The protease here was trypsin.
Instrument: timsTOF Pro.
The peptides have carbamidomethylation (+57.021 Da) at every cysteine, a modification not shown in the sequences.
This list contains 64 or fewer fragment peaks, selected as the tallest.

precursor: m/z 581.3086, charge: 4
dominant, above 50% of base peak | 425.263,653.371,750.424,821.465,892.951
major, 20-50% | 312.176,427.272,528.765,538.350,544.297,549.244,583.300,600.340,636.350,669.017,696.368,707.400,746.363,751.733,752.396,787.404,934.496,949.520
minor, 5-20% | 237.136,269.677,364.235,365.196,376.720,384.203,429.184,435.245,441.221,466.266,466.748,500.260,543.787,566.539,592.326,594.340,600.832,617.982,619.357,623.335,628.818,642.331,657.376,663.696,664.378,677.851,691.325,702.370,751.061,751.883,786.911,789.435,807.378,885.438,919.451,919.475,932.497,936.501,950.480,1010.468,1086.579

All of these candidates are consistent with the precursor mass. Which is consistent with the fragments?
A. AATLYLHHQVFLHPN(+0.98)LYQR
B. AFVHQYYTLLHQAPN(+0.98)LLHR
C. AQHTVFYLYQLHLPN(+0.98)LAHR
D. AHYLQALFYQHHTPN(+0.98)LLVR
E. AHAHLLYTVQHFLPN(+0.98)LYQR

Candidate B.

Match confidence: 0.99
Fragment annotation: 237.14 -> internal-VH | 269.68 -> y4++ | 312.18 -> y2 | 364.24 -> internal-LLH | 365.20 -> internal-VHQ | 384.20 -> internal-FVH | 425.26 -> y3 | 466.75 -> y8-NH3++ | 538.35 -> y4 | 543.79 -> y9++ | 583.30 -> b5 | 600.34 -> y10++ | 623.34 -> y15+++ | 636.35 -> y5-NH3 | 653.37 -> y5 | 669.02 -> y16+++ | 707.40 -> y12++ | 746.36 -> b6 | 750.42 -> y6 | 751.06 -> y18+++ | 786.91 -> b13++ | 821.47 -> y7 | 892.95 -> b15++ | 932.50 -> y8-NH3 | 934.50 -> y15++ | 949.52 -> y8 | 1010.47 -> b8 | 1086.58 -> y9